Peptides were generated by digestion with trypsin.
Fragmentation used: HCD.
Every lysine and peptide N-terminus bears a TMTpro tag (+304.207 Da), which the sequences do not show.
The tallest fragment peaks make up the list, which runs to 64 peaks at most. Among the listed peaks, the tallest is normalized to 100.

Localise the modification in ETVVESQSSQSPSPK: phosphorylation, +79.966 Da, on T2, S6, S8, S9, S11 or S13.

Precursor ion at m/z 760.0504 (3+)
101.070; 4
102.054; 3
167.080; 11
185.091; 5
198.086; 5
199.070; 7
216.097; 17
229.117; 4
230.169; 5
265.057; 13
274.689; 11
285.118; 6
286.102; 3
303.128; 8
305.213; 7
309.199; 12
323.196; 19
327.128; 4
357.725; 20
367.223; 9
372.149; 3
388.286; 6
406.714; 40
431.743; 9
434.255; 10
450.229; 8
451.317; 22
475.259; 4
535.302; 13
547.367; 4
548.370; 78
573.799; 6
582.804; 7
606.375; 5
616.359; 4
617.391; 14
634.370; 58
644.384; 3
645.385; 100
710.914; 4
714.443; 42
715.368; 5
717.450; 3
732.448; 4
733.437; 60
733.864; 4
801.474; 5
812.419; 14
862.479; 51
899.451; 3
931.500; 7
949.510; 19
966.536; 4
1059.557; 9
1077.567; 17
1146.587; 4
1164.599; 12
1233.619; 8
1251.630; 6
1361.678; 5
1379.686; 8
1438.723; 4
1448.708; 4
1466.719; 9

So it is S13: ETVVESQSSQSPS[Phospho]PK. y4++ at 406.714, y4 at 812.419 and b11 at 1466.719 can be matched with the modification on S13, but not with it on S11. Modification at S13 explains y4++ at 406.714, y4 at 812.419 and b11 at 1466.719; modification at S9 does not. Placement on S13 fits y4++ at 406.714, y4 at 812.419 and b8 at 1164.599; placement on S8 does not.

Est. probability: 99%
Ions assigned: imm Q 101.07, imm E 102.05, internal SP-H2O 167.08, internal SP 185.09, internal SQ-H2O 198.09, internal SQ 216.10, internal VE 229.12, internal PS[Phospho] 265.06, y2++ 274.69, internal SQS-H2O 285.12, internal SQS 303.13, tag ion 305.21, y3-H3PO4++ 309.20, y4-H3PO4++ 357.73, y4++ 406.71, b1 434.26, y5++ 450.23, y1 451.32, b2 535.30, y2 548.37, a3 606.38, b3-H2O 616.36, y3-H3PO4 617.39, b3 634.37, y4-H3PO4 714.44, y3 715.37, b4 733.44, y5-H3PO4 801.47, y4 812.42, b5 862.48, y5 899.45, b6-H2O 931.50, b6 949.51, b7-H2O 1059.56, b7 1077.57, b8-H2O 1146.59, b8 1164.60, b9-H2O 1233.62, b9 1251.63, b10-H2O 1361.68, b10 1379.69, a11 1438.72, b11-H2O 1448.71, b11 1466.72